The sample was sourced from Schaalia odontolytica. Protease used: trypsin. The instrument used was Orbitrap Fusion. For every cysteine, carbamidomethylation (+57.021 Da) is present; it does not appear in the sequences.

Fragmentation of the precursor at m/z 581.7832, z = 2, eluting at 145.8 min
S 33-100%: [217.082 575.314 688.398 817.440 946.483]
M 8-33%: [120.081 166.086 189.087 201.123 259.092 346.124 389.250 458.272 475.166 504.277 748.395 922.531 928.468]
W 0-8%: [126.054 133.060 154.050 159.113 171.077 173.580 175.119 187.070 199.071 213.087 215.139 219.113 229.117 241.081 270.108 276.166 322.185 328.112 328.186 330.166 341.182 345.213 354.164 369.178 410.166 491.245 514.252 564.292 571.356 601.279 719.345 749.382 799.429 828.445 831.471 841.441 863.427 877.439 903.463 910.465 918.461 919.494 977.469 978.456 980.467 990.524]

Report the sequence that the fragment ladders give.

Precursor at m/z 581.7832 and 2+, hence neutral mass 1161.552 Da.

Here is the y series, read from the C-terminus and starting from water plus a proton (19.018):
y1 175.119: +156.101 = R
y2 276.166: +101.047 = T
y3 389.250: +113.084 = L/I
y4 504.277: +115.027 = D
y5 575.314: +71.037 = A
y6 688.398: +113.084 = L/I
y7 817.440: +129.042 = E
y8 946.483: +129.043 = E
What remains between the final y ion and the whole peptide (MH+)? 216.08 = perhaps D + T, or E + S (order unknown)

b-ion series, N-terminus onward, starting at 1.007 (a proton):
b2 217.082: +216.075 = perhaps D + T, or E + S (order unknown)
b3 346.124: +129.042 = E
b4 475.166: +129.042 = E

Putting the steps together: [216.075 Da]EELADLTR. This is not a full sequence. I and L are not distinguished.

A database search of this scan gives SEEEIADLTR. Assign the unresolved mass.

SE weighs 216.075, for the gap of 216.075.
Whole peptide: calculated 1161.551 Da, measured 1161.552.

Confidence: secure
Labelled peaks:
ion	m/z
y(1)	175.119
int. AD	187.070
a(2)	189.087
b(2)-H2O	199.071
int. DL-CO	201.123
int. LT	215.139
b(2)	217.082
int. DL	229.117
int. EE-H2O	241.081
int. EE	259.092
y(2)	276.166
b(3)-H2O	328.112
int. DLT	330.166
b(3)	346.124
y(3)	389.250
b(4)	475.166
y(4)	504.277
y(5)	575.314
y(6)	688.398
y(7)-H2O	799.429
y(7)	817.440
y(8)-H2O	928.468
y(8)	946.483